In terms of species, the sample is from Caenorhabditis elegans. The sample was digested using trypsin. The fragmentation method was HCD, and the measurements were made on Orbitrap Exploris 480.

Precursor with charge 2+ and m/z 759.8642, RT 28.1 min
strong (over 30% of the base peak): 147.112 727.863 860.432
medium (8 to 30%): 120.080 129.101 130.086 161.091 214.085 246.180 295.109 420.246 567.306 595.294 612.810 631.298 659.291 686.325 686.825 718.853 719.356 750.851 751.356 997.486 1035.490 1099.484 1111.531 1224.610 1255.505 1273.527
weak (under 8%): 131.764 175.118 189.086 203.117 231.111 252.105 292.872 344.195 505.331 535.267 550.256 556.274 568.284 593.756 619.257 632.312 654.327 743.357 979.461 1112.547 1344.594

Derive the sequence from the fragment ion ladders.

The precursor has m/z 759.8642 and charge 2+, which gives a neutral mass of 1517.714 Da.

In the y series, reading runs from the C-terminus and begins at water plus a proton (19.018):
y1 147.112: +128.094 = K
y2 246.180: +99.068 = V
y4 420.246: +174.066 = a mass that would fit S + S
y5 535.267: +115.021 = D
y(n) 860.432: +325.165 = an unread stretch
y(n) 997.486: +137.054 = H
y(n) 1111.531: +114.045 = N
y(n) 1224.610: +113.079 = L/I
Subtracting the last y ion from MH+: 294.11 = maybe F + M(+15.99), or M + Y; order not shown

The b-ion series, read from the N-terminus, with a start of 1.007 (one proton):
b2 295.109: +294.102 = maybe F + M(+15.99), or M + Y; order not shown
b(n) 659.291: +364.182 = an unread stretch
b(n) 1099.484: +440.193 = an unread stretch

These singly charged ions give only part of the sequence: [gap 294.102]LNH[gap 325.165]D[gap 174.066]VK. Read L as L or I.

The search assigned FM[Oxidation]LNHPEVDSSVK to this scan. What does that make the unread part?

Gap 294.102 -> FM[Oxidation] (294.104)
Gap 325.165 -> PEV (325.164)
Gap 174.066 -> SS (174.064)
Calculated mass 1517.718 Da; observed 1517.714 Da.

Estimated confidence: 99%
Fragment assignments:
  120.08 immonium F
  129.10 y1-H2O+
  130.09 y1-NH3+
  147.11 y1+
  231.11 b2-CH4SO+
  246.18 y2+
  252.11 int NH
  295.11 b2+
  344.20 b3-CH4SO+
  420.25 y4+
  535.27 y5+
  556.27 y10++
  593.76 b10++
  595.29 b5-CH4SO+
  612.81 y11++
  631.30 a5+
  654.33 y12-CH4SO++
  659.29 b5+
  686.33 y12++
  686.83 y12++ iso1
  727.86 parent-CH4SO++
  750.85 parent-H2O++
  751.36 parent-NH3++
  860.43 y8+
  979.46 y9-H2O+
  997.49 y9+
  1099.48 b9+
  1111.53 y10+
  1224.61 y11+
  1273.53 b11+